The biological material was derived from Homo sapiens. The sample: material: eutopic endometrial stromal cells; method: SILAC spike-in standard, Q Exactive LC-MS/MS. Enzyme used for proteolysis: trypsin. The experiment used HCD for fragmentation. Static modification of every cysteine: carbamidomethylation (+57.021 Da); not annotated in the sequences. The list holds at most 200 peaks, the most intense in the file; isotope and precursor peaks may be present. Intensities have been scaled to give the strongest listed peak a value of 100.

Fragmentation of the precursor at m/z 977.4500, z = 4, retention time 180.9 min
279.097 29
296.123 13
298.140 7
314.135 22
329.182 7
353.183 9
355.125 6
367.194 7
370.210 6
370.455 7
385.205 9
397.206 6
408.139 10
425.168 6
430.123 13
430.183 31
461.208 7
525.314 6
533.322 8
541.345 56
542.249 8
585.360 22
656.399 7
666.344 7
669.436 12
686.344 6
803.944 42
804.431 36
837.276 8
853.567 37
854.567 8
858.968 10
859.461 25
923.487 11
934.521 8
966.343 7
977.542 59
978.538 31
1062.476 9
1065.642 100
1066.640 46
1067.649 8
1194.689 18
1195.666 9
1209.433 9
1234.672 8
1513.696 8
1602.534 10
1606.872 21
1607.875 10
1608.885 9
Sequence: YDEEGGGEEDQDYDLSQLQQPDTVEPDAIKPVGIR as its M+1 isotope
Conf.: moderate
Alternatives: YDEEGGGEEDQDYDLSQ(+0.98)LQQPDTVEPDAIKPVGIR (very weak); YDEEGGGEEDQDYDLSQLQQ(+0.98)PDTVEPDAIKPVGIR (very weak); YDEEGGGEEDQDYDLSQLQ(+0.98)QPDTVEPDAIKPVGIR (very weak)
Protein: Cadherin-2 (CDH2, P19022) | Taxon: Homo sapiens
Peak annotations (top candidate): 279.097 b(2), 296.123 internal-PDT-H2O, 314.135 internal-PDT, 329.182 internal-LSQ, 370.210 internal-QLQ, 397.206 internal-PDAI, 408.139 b(3), 533.322 y(10)++, 541.345 y(5), 542.249 internal-PDTVE, 669.436 y(6), 803.944 y(15)++, 837.276 b(8), 853.567 y(8), 854.567 y(8) iso1, 858.968 y(16)-H2O++, 859.461 y(16)-NH3++, 923.487 y(17)-NH3++, 966.343 b(9), 1065.642 y(10), 1066.640 y(10) iso1, 1067.649 y(10) iso2, 1194.689 y(11), 1209.433 b(11), 1602.534 b(14), 1606.872 y(15), 1607.875 y(15) iso1, 1608.885 y(15) iso2